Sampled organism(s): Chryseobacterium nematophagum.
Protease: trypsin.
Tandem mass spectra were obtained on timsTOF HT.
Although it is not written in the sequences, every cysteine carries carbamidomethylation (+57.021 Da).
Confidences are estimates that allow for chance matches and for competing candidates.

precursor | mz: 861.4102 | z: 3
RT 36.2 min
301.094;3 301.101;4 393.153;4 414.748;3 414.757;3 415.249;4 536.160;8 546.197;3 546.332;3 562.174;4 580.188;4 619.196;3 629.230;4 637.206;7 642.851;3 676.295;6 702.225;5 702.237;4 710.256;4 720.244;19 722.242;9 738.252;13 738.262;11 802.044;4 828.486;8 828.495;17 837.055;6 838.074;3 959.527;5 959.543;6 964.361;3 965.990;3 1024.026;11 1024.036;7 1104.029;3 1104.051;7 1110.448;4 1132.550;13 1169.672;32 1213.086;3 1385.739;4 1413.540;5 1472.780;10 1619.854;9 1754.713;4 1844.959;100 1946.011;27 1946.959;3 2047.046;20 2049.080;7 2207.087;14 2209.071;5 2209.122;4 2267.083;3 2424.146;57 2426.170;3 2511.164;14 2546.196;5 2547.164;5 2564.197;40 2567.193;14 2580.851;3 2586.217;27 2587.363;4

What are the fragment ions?
301.094 is b(3)-H2O, 414.748 is y(8)++, 536.160 is b(5), 546.332 is y(5), 619.196 is b(6)-H2O, 637.206 is b(6), 642.851 is y(12)++, 676.295 is internal PQFSTD, 710.256 is a(7), 720.244 is b(7)-H2O, 738.252 is b(7), 828.495 is y(8), 959.527 is y(9), 1024.026 is y(19)++, 1104.051 is y(20)++, 1110.448 is b(10), 1132.550 is y(21)++, 1169.672 is y(11), 1385.739 is y(13), 1413.540 is b(13), 1472.780 is y(14), 1619.854 is y(15), 1754.713 is b(16), 1844.959 is y(17), 1946.011 is y(18), 2047.046 is y(19), 2207.087 is y(20), 2424.146 is y(22), 2511.164 is y(23)

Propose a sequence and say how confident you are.
ASCGCTTPQFSTDPIMPGKSAQIK 99%

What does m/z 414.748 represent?
For m/z 414.748, the assignment is y(8)++: the last 8 residues (PGKSAQIK), charge 2+.

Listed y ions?
y5, y8, y9, y11, y12, y13, y14, y15, y17, y18, y19, y20, y21, y22 and y23.

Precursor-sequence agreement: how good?
We calculate m/z 861.4064, so the error is +4.4 ppm.

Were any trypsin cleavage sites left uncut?
Number missed: 1, directly after K19.